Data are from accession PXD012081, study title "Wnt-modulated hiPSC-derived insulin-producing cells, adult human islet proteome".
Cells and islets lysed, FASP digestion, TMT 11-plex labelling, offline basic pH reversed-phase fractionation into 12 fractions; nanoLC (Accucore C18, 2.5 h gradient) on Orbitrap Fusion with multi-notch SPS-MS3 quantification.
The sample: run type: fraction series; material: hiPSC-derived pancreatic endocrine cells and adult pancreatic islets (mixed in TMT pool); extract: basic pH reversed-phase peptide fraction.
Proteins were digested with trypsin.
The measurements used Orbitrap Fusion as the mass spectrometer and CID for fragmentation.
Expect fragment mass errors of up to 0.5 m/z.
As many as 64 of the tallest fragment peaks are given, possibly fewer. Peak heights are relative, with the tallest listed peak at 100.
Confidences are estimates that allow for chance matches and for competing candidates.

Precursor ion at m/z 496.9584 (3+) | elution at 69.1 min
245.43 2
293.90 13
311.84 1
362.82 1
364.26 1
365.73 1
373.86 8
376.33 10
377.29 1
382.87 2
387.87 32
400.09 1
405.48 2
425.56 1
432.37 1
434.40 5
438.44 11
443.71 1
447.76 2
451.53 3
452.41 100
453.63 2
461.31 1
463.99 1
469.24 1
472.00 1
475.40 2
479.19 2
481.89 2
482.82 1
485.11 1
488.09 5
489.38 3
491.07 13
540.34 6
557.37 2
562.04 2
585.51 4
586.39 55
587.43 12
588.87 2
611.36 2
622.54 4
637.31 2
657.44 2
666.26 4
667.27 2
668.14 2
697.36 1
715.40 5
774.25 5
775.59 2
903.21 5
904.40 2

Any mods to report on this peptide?
Yes, it carries a TMT 6/10/11-plex tag on the N-terminus and a TMT 6/10/11-plex tag on K8.

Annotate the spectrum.
376.33 -> y1; 489.38 -> y2; 586.39 -> y3; 293.90 -> y3^2+; 715.40 -> y4; 475.40 -> y6^2+; 540.34 -> b2; 637.31 -> b3; 774.25 -> b4; 387.87 -> b4^2+; 452.41 -> b5^2+; 491.07 -> p-H2O^3+; 587.43 -> y3 iso1

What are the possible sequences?
(+229.16)-FYPHEPLK(+229.16)
Match probability: 99%

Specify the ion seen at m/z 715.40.
Peak at m/z 715.40, assigned y4: the last 4 residues (EPLK), charge 1+.

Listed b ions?
b2, b3, b4 and b5.